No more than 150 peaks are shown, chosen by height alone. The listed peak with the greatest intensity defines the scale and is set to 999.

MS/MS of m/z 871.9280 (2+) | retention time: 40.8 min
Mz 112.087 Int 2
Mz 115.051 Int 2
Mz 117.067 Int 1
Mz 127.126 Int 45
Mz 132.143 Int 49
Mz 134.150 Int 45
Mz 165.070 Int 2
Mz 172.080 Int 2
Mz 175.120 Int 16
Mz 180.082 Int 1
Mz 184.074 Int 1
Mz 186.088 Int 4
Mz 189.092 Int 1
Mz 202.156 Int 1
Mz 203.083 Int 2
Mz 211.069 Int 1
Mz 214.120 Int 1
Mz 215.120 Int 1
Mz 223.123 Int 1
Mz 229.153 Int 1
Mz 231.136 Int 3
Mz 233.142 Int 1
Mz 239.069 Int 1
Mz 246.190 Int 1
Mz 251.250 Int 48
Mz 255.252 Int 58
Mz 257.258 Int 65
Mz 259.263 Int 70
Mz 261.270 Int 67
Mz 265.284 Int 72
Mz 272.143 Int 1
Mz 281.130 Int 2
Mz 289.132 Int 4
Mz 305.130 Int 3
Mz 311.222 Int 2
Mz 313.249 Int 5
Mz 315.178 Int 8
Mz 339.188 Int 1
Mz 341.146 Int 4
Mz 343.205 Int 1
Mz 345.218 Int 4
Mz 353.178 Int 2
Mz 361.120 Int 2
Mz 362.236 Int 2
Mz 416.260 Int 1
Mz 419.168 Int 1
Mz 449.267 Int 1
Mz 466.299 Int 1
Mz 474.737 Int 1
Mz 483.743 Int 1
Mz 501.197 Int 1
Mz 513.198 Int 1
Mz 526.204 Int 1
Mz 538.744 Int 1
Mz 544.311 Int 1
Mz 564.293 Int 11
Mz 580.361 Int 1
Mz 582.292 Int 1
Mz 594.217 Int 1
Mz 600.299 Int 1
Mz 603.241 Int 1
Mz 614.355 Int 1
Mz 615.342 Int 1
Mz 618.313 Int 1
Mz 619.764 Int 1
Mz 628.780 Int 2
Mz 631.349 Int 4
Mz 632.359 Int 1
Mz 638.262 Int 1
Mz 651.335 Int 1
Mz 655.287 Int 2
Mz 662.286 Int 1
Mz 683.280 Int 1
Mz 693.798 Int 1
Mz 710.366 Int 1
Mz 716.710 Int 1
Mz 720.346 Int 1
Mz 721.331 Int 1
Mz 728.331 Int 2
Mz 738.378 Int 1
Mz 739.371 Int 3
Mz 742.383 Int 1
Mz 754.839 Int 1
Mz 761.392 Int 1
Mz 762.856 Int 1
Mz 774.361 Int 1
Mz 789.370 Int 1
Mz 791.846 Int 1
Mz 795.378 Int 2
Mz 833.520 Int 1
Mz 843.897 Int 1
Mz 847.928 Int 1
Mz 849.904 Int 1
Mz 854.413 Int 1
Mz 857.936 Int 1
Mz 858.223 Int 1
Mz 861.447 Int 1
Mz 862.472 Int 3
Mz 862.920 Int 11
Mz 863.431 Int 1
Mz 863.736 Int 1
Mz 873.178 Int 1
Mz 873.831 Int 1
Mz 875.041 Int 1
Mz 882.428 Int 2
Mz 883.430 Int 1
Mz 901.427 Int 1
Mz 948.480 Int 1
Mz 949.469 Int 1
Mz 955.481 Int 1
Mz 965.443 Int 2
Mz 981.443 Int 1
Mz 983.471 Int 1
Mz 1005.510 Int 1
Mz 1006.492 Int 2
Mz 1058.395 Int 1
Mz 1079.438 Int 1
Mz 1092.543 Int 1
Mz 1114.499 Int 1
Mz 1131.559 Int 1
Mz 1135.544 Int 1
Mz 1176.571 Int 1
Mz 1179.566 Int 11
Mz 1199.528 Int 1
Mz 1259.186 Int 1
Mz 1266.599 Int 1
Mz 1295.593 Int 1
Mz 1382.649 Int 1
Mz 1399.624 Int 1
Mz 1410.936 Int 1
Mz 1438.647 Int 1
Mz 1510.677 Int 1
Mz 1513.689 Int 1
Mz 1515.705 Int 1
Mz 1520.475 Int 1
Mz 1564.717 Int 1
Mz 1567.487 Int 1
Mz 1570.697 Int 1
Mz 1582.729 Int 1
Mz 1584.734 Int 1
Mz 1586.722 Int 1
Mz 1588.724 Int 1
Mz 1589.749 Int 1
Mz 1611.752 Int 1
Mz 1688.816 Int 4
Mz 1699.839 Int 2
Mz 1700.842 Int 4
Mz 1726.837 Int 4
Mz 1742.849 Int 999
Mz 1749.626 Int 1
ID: (+304.21)-GSDSSGSTESGAGAIR
Confidence: 60%
Other possibilities: -
Annotated peaks:
precursor: 1742.849
reporter: 132.143
reporter: 134.150
reporter: 127.126
y1: 175.120
b3: 564.293
y13: 1179.566
precursor-18(2+): 862.920
y7: 631.349
imm R-17: 112.087
b8-18: 965.443
b6: 795.378
b7: 882.428
b1: 362.236
y10: 948.480
y12: 1092.543
y6: 544.311
y8-18: 742.383
y10(2+): 474.737
b10: 1199.528
b8: 983.471
b4: 651.335
y4: 416.260
b7+i: 883.430
y9: 861.447
b2: 449.267
a7: 854.413
b5-18: 720.346
y11: 1005.510

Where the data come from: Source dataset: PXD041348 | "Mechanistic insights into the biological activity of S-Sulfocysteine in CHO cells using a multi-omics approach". organism=Cricetulus griseus. For digestion, trypsin was used. Analysis was carried out on timsTOF Pro.